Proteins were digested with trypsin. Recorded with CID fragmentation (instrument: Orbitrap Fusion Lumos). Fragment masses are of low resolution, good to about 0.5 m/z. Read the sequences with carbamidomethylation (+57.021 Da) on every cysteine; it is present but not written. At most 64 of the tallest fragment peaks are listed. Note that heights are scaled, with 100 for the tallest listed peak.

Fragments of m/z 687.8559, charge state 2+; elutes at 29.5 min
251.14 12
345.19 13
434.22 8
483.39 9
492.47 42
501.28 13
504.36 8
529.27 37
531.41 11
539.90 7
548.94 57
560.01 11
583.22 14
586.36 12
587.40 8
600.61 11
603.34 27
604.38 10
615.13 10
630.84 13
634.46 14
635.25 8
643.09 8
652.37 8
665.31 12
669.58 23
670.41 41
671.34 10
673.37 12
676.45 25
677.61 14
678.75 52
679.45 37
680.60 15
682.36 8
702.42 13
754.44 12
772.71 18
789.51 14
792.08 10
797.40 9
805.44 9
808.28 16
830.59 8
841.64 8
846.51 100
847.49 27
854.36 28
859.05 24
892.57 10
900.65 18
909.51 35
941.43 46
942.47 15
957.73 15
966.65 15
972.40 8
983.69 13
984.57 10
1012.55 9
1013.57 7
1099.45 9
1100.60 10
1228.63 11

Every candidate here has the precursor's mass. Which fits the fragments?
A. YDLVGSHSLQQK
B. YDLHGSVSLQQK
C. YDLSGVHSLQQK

Pick B, YDLHGSVSLQQK. Match counts for b and y ions: 11 for A, 16 for B and 11 for C.

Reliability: almost certain, 99%
Ion assignments: 603.34: y5 | 702.42: y6 | 789.51: y7 | 846.51: y8 | 983.69: y9 | 492.47: y9++ | 548.94: y10++ | 529.27: b4 | 673.37: b6 | 972.40: b9 | 1100.60: b10 | 1228.63: b11 | 539.90: y10-H2O++ | 754.44: b7-H2O | 251.14: a2 | 501.28: a4 | 586.36: b5 or y5-NH3 | 678.75: parent-H2O++ | 604.38: y5 isotope | 847.49: y8 isotope | 984.57: y9 isotope